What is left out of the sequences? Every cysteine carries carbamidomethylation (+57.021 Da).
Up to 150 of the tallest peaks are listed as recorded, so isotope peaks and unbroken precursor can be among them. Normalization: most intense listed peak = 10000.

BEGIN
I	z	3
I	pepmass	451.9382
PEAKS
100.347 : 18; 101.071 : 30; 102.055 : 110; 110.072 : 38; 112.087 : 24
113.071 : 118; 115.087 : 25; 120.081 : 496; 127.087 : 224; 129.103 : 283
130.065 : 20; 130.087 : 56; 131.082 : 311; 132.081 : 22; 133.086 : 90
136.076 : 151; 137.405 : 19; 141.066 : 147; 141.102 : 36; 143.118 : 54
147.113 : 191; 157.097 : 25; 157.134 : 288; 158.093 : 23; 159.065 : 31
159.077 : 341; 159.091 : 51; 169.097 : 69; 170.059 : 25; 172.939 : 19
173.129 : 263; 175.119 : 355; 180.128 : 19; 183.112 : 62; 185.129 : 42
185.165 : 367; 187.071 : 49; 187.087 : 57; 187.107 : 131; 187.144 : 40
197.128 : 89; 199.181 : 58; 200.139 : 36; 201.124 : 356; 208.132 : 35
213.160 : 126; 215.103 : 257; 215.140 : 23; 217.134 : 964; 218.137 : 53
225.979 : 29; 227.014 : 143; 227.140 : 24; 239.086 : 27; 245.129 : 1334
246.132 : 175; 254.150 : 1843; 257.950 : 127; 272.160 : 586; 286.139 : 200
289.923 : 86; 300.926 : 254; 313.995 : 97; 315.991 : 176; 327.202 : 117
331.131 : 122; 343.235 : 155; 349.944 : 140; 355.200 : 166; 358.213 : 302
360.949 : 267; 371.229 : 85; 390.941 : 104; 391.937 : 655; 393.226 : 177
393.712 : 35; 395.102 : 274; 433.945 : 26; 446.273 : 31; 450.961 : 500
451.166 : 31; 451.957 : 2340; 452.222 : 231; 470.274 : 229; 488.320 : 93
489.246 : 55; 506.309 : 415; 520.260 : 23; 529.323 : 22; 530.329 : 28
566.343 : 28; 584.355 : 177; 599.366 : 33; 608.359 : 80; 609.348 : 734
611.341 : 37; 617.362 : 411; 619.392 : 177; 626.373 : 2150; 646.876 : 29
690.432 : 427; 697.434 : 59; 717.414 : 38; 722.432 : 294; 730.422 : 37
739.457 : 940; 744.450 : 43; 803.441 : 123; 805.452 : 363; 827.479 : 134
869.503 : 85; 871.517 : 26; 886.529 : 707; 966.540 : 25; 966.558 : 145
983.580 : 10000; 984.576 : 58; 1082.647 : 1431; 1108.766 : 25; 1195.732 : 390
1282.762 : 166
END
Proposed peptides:
#1 ASLVPFLPTRPR	0.99
PTMs: none; Elemental formula: C63H104N18O15; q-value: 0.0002; Source protein: NAD-specific glutamate dehydrogenase (Tb09.160.4310, Q38EX6); Location: 274-285; Protein's organism: Trypanosoma brucei; Neutral mass: 1352.793 Da; Residues whose order the peaks leave open: T9-R10
Peak annotations: [(175.119, "y1"), (529.323, "y4"), (626.373, "y5"), (739.457, "y6"), (886.529, "y7"), (983.580, "y8"), (1195.732, "y10"), (1282.762, "y11"), (159.077, "b2"), (272.160, "b3"), (371.229, "b4"), (1082.647, "b10"), (158.093, "y1-NH3"), (608.359, "y5-H2O"), (609.348, "y5-NH3"), (722.432, "y6-NH3"), (869.503, "y7-NH3"), (966.558, "y8-NH3"), (141.066, "b2-H2O"), (254.150, "b3-H2O"), (131.082, "a2"), (343.235, "a4"), (173.129, "internal SL-CO"), (183.112, "internal SL-H2O"), (185.165, "internal LV-CO"), (197.128, "internal VP"), (201.124, "internal SL"), (213.160, "internal LV"), (217.134, "internal PF-CO"), (245.129, "internal PF"), (358.213, "internal PFL"), (112.087, "imm R-NH3"), (120.081, "imm F"), (218.137, "internal PF-CO isotope"), (246.132, "internal PF isotope"), (984.576, "y8 isotope")]

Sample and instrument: The sample comes from Trypanosoma brucei. Sample details: material: cells; time: bloodstream form. Protein digestion was performed with trypsin. Data acquired on Q Exactive. These are deconvoluted peaks, so an ion of higher charge, the precursor included, can appear at its 1+ m/z.